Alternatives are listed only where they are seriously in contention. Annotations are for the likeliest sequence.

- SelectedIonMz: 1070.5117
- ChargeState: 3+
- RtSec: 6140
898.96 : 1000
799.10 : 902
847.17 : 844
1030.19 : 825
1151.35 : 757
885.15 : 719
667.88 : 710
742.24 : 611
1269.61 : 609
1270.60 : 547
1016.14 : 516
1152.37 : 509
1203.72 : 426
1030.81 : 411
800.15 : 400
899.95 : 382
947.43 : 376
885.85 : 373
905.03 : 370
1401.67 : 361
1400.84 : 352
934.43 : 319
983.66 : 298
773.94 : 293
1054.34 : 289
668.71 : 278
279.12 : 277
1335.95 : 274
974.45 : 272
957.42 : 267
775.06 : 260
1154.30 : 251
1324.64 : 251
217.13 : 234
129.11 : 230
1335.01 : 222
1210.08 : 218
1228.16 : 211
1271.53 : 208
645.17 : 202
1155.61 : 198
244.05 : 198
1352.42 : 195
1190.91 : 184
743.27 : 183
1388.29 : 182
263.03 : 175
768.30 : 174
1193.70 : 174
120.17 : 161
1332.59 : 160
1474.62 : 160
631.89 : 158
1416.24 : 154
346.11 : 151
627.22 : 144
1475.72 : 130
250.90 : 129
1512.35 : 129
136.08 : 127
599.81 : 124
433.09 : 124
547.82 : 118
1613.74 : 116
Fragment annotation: 279.12 is y2 | 1054.34 is y9 | 1151.35 is y10 | 1401.67 is y12 | 1613.74 is y14 | 1352.42 is y25++ | 1474.62 is y27++ | 263.03 is b2 | 799.10 is b15++ | 847.17 is b16++ | 905.03 is b17++ | 1030.19 is b19++ | 1203.72 is b23++ | 1400.84 is b26++ | 934.43 is b26+++ | 957.42 is y8 or b10-H2O | 136.08 is imm Y | 1152.37 is y10 M+1
Shortlist: {"FDPFGPIGSGRPRPDPDHLPPPGYDDMFL": "90%"}
Modified residues: none; Chemical formula: C148H209N37O42S; Calculated mass: 3208.5077 Da; Mass error: +1.7 ppm; Share of listed intensity explained: 35%; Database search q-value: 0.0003; Neutral mass: 3208.513 Da; Residues the ladder does not order: F1-D2, P3-F4, G5-D15, H18-L19, P21-G23, Y24-D26, F28-L29

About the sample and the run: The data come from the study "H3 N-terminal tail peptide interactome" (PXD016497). Material from Xenopus laevis was analysed. Conditions of this sample: material: egg extract; extract: biotinylated H3.3 N-terminal tail peptide pull-down, streptavidin beads. Enzymatic digestion was performed using trypsin. Instrument: Orbitrap Fusion, HCD. Fragments were measured at unit resolution, so match them within 0.5 m/z.